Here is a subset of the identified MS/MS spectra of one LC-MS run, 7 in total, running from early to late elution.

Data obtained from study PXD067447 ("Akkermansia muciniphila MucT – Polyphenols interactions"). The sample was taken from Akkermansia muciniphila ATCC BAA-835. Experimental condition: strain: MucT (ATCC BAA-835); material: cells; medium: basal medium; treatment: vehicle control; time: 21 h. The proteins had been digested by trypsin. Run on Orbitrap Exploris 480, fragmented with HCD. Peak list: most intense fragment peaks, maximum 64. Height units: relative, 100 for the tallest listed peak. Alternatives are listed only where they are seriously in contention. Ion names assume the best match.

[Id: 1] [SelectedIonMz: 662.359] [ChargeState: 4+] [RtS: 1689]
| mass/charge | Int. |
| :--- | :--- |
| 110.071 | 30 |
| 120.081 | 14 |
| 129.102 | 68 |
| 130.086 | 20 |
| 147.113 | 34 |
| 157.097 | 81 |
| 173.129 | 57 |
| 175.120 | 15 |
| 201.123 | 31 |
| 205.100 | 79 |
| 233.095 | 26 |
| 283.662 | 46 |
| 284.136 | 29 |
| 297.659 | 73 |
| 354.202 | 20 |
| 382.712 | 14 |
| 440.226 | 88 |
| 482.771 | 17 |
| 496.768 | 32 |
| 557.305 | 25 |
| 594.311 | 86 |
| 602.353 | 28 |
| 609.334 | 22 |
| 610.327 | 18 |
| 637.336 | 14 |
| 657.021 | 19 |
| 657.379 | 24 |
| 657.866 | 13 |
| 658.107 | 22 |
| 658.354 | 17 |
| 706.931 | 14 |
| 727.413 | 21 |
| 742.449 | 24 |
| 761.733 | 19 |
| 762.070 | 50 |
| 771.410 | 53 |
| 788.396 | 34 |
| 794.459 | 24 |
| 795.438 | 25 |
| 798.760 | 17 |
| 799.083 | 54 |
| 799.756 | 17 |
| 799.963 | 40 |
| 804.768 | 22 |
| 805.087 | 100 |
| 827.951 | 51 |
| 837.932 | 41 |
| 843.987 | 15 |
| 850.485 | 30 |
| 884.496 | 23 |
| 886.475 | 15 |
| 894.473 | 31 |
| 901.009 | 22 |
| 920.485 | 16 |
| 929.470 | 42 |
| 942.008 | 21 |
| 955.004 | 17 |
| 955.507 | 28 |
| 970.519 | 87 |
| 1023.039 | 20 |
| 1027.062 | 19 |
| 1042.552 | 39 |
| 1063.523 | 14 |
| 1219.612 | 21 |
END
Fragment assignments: [(110.071, "Imm-H"), (129.102, "y1-H2O"), (130.086, "y1-NH3"), (147.113, "y1"), (297.659, "b5++"), (354.202, "b6++"), (382.712, "b7++"), (440.226, "b8++"), (496.768, "b9++"), (594.311, "b5"), (602.353, "y6"), (658.107, "prec-NH3++++"), (658.354, "prec-NH3++++ M+1"), (771.410, "y14++"), (827.951, "y15++"), (884.496, "y16++"), (942.008, "y17++"), (970.519, "y18++"), (1023.039, "b18++"), (1027.062, "y19++")]
Best match: TRQAHIGDIITCHIRESIPTASVK
Confidence in the match: fairly high
Modified residues: none; Explained intensity: 38%; Protein match: Large ribosomal subunit protein uL14 (rplN, B2UMS9); Residues the ladder does not order: T1-H5, T11-I18, P19-V23

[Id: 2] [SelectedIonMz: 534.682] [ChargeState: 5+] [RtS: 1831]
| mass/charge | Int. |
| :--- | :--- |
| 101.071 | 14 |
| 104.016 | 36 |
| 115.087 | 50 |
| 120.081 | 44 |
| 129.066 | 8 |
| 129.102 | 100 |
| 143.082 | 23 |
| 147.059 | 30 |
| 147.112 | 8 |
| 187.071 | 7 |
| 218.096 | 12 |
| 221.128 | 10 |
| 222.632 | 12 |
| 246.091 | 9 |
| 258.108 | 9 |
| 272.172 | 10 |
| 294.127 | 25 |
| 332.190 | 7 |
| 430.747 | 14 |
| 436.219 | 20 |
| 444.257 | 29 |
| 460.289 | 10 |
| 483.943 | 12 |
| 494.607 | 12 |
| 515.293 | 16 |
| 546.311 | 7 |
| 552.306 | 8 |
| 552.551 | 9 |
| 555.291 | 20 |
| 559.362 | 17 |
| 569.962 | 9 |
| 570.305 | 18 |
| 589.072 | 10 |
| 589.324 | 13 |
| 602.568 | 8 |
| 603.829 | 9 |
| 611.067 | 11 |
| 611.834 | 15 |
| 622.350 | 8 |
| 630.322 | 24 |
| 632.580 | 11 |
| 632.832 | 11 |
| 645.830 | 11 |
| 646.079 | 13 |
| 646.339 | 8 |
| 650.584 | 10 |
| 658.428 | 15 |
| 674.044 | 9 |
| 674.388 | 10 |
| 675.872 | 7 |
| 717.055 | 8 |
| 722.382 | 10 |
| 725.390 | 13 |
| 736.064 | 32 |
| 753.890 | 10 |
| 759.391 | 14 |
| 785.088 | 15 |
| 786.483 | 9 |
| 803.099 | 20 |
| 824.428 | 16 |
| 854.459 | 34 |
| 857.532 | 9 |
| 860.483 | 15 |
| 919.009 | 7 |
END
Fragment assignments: [(101.071, "a2"), (120.081, "Imm-F"), (129.066, "b2"), (222.632, "y4++"), (444.257, "y4"), (483.943, "y13+++"), (515.293, "y5"), (555.291, "y10++"), (569.962, "b15+++"), (611.834, "y11++"), (630.322, "y6"), (675.872, "y12++"), (722.382, "y19+++")]
Best match: AGTFQWDKNGDVKIFGFKDAPTAR
Confidence in the match: fairly high
Modified residues: none; Explained intensity: 21%; Protein match: Glycoside hydrolase family 31 (Amuc_1008, B2UQU9); Residues the ladder does not order: A1-G2, T3-Q5, W6-D11, G16-K18, P21-R24

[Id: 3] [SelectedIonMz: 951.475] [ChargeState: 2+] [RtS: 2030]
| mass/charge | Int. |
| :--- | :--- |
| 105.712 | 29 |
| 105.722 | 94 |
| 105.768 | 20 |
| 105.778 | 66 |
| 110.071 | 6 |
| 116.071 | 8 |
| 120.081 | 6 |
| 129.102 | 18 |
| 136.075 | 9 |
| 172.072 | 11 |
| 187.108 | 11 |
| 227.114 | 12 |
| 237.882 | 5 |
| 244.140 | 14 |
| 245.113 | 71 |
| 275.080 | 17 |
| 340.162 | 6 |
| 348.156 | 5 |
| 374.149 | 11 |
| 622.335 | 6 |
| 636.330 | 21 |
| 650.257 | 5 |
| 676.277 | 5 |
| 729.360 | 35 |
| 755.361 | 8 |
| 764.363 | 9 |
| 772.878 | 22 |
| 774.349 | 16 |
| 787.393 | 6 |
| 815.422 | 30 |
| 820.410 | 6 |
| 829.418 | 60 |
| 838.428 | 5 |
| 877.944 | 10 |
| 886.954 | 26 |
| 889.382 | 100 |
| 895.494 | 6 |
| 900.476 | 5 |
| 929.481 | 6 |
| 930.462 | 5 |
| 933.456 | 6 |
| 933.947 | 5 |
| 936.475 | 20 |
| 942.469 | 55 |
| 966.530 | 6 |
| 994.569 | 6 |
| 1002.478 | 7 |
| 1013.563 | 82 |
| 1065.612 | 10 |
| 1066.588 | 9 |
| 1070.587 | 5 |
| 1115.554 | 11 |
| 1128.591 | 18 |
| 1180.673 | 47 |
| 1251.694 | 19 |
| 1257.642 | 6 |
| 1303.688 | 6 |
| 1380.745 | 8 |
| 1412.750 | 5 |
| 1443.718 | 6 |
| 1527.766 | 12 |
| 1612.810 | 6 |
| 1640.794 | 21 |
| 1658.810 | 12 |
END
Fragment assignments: [(227.114, "b2-NH3"), (244.140, "b2"), (245.113, "y2"), (636.330, "b10++"), (729.360, "b12++"), (764.363, "b13-NH3++"), (772.878, "b13++"), (774.349, "b6"), (787.393, "y7"), (820.410, "b14-H2O++"), (829.418, "b14++"), (877.944, "b15++"), (889.382, "b7"), (900.476, "y8"), (942.469, "prec-H2O++"), (1013.563, "y9"), (1115.554, "b9"), (1128.591, "y10"), (1257.642, "y11"), (1443.718, "y12"), (1640.794, "b14-NH3"), (1658.810, "y14")]
Best match: SRQSWEDLIRGESIPE
Confidence in the match: high
Modified residues: none; Explained intensity: 50%; Protein match: Diaminopimelate decarboxylase (lysA, B2UQ22); Residues the ladder does not order: S1-R2, Q3-S4, G11-E12

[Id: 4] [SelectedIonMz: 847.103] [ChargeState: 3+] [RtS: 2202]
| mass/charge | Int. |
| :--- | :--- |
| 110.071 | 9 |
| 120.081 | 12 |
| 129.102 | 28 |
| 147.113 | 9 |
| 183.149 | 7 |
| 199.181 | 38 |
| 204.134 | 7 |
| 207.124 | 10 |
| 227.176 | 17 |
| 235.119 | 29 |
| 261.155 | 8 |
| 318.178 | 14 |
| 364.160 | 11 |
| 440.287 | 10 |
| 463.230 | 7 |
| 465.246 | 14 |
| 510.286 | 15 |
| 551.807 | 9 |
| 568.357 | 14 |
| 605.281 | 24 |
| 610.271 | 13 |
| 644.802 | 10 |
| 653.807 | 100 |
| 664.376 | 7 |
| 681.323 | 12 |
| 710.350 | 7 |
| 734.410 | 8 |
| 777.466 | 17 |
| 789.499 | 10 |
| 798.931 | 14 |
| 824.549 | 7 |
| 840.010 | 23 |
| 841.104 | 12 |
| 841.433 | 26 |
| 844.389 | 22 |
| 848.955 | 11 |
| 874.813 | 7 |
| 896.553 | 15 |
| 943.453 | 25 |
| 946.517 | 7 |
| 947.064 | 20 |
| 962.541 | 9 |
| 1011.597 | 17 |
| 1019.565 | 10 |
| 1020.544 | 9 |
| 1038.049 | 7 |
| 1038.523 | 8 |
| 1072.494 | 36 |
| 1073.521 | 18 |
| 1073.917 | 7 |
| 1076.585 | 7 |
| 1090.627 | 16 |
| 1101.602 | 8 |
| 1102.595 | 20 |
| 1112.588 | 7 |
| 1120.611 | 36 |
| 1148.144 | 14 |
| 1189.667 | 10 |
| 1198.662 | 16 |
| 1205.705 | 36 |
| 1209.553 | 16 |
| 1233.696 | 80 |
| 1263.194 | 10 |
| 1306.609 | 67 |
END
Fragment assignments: [(110.071, "Imm-H"), (120.081, "Imm-F"), (129.102, "y1-H2O"), (147.113, "y1"), (204.134, "y2"), (207.124, "int. PH-CO"), (235.119, "int. PH"), (261.155, "y3"), (318.178, "y4"), (364.160, "int. PHE"), (463.230, "int. PHEV"), (465.246, "y5"), (510.286, "b10++"), (551.807, "b11-H2O++"), (605.281, "y11++"), (644.802, "y12-H2O++"), (653.807, "y12++"), (664.376, "b6"), (681.323, "y7"), (710.350, "y13++"), (734.410, "b14++"), (777.466, "b7"), (798.931, "b15++"), (841.104, "prec-H2O+++"), (841.433, "prec-NH3+++"), (844.389, "y8"), (943.453, "y9"), (962.541, "b9"), (1019.565, "b10"), (1072.494, "y10"), (1102.595, "b11-H2O"), (1120.611, "b11"), (1205.705, "a12"), (1209.553, "y11"), (1233.696, "b12"), (1306.609, "y12")]
Best match: [Gln->pyro-Glu]-QLRPVSIANGTIPHEVYSEFGGGK
Confidence in the match: high
Modified residues: cyclisation to pyroglutamate on the N-terminus; Explained intensity: 69%; Protein match: Small ribosomal subunit protein uS5 (rpsE, B2UQM7); Residues the ladder does not order: Q1-S6, A8-N9, S18-E19

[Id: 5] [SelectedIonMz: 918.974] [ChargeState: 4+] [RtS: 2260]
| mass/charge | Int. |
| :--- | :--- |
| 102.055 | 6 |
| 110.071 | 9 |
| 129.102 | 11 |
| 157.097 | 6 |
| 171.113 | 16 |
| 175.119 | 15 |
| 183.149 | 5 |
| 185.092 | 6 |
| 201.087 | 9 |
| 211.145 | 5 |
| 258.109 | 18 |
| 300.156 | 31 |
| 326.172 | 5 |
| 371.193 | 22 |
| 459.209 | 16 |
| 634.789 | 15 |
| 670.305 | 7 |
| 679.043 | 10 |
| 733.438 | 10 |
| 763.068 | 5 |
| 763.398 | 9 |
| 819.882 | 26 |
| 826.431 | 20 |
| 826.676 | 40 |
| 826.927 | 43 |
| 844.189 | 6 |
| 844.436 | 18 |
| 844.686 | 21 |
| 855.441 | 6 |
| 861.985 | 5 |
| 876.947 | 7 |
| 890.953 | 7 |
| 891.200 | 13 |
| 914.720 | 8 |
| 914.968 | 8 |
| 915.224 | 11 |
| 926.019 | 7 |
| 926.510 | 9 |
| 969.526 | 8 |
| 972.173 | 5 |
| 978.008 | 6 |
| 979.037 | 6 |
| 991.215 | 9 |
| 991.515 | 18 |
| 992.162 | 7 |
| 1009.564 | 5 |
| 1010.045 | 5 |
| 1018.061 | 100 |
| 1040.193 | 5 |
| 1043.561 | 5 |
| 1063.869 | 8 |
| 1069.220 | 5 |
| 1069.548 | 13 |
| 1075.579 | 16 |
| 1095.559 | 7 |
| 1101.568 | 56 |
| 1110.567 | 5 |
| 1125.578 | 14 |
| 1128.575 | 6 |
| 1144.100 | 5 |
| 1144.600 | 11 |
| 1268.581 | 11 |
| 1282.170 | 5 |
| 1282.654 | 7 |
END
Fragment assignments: [(102.055, "Imm-E"), (110.071, "Imm-H"), (157.097, "int. PS-CO"), (171.113, "b2"), (175.119, "y1"), (185.092, "int. PS"), (201.087, "int. EA"), (258.109, "int. GEA"), (300.156, "b3"), (371.193, "b4"), (679.043, "y19+++"), (733.438, "y12++"), (763.068, "y21+++"), (763.398, "y21+++ M+1"), (819.882, "b15++"), (844.189, "y31++++"), (844.436, "y31++++ M+1"), (844.686, "y31++++ M+2"), (861.985, "y15++"), (914.720, "prec-NH3++++"), (914.968, "prec-NH3++++ M+1"), (915.224, "prec-NH3++++ M+2"), (926.019, "y17++"), (969.526, "y18++"), (972.173, "y26+++"), (1018.061, "y19++"), (1040.193, "y28+++"), (1069.220, "y29+++"), (1069.548, "y29+++ M+1"), (1075.579, "y20++"), (1101.568, "y30+++"), (1110.567, "b11"), (1144.100, "y21++"), (1144.600, "y21++ M+1"), (1282.170, "y23++")]
Best match: LGEAPSFGHTIFEHDPSGAAADAYLKAAREFIKR
Confidence in the match: fairly high
Modified residues: none; Explained intensity: 61%; Protein match: Cobyrinic acid ac-diamide synthase (Amuc_0079, B2ULD5); Residues the ladder does not order: L1-G2, F7-G8, H9-I11, F12-E13, G18-A19, A20-D22, A23-K33

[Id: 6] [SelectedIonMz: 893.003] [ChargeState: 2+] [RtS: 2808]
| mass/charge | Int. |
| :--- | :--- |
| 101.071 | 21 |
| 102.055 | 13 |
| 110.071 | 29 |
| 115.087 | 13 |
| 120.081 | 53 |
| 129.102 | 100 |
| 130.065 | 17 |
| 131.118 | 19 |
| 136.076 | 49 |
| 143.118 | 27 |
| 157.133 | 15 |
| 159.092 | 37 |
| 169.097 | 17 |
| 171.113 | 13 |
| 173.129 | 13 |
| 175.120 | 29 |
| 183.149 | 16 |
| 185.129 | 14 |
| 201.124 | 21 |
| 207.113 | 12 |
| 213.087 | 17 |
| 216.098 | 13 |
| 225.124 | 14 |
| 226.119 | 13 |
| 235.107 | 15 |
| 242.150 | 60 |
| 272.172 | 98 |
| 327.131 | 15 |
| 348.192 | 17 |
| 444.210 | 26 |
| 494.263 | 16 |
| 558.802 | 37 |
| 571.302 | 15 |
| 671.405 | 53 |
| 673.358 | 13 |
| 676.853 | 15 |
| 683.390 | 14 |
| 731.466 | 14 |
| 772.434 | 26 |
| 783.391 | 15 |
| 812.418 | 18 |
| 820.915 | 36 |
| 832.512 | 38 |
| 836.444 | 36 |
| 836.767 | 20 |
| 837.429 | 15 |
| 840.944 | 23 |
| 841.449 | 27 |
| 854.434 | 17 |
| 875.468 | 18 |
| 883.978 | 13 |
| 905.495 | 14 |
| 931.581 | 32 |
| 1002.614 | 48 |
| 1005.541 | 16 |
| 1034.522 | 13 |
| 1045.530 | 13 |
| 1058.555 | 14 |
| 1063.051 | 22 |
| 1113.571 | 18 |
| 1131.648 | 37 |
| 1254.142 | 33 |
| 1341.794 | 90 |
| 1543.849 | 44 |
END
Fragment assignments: [(101.071, "Imm-Q"), (102.055, "Imm-E"), (129.102, "y1-H2O"), (225.124, "b2-NH3"), (242.150, "b2"), (444.210, "b4"), (671.405, "y12++"), (731.466, "y6"), (772.434, "y14++"), (783.391, "b7"), (832.512, "y7"), (854.434, "b8"), (931.581, "y8"), (1002.614, "y9"), (1131.648, "y10"), (1341.794, "y12"), (1543.849, "y14")]
Best match: IQSDPLEAVTAIMRLK
Confidence in the match: high
Modified residues: none; Explained intensity: 38%; Protein match: Redoxin domain protein (Amuc_2173, B2UPV2); Residues the ladder does not order: I1-Q2, S3-D4, P5-L6, A11-K16

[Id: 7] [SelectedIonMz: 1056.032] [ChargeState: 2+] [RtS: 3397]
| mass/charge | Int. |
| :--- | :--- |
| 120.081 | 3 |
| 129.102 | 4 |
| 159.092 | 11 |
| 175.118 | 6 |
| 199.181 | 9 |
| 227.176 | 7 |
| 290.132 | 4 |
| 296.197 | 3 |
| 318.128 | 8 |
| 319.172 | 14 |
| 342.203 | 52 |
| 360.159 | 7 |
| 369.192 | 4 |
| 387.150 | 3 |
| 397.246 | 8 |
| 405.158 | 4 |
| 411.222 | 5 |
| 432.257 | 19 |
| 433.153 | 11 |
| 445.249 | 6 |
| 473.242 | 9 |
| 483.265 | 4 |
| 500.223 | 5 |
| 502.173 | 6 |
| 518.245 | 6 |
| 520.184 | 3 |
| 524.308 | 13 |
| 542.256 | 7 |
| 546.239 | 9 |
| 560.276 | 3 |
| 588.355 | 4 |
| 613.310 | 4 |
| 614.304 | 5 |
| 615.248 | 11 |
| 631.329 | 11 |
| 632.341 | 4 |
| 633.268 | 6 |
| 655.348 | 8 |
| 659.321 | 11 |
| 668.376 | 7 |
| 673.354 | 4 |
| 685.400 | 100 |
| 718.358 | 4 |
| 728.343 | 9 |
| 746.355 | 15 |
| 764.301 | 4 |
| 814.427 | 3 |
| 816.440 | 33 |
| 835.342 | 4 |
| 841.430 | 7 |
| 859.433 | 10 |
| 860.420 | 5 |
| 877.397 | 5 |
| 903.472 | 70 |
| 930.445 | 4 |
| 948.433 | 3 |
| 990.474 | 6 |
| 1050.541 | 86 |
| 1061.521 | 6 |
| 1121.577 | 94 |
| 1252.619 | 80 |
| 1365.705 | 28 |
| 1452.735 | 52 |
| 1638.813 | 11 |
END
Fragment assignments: [(120.081, "Imm-F"), (159.092, "Imm-W"), (175.118, "y1"), (199.181, "a2"), (227.176, "b2"), (290.132, "int. MW-CO"), (318.128, "int. MW"), (319.172, "y3"), (342.203, "b3"), (360.159, "int. LDM"), (387.150, "int. MWS-H2O"), (405.158, "int. MWS"), (432.257, "y4"), (433.153, "int. DMW"), (445.249, "a4"), (473.242, "b4"), (518.245, "int. MWSL"), (520.184, "int. DMWS"), (546.239, "int. LDMW"), (631.329, "a5"), (659.321, "b5"), (668.376, "y7-NH3"), (685.400, "y7"), (718.358, "y14-NH3++"), (728.343, "b6-H2O"), (746.355, "b6"), (816.440, "y8"), (841.430, "b7-H2O"), (859.433, "b7"), (903.472, "y9"), (990.474, "b8"), (1050.541, "y10"), (1061.521, "b9"), (1121.577, "y11"), (1252.619, "y12"), (1365.705, "y13"), (1452.735, "y14"), (1638.813, "y15")]
Best match: LLDMWSLMAFSMPGVLGSR
Confidence in the match: high
Modified residues: none; Explained intensity: 86%; Protein match: Non-specific serine/threonine protein kinase (Amuc_1769, B2UMN1); Residues the ladder does not order: P13-V15, G17-S18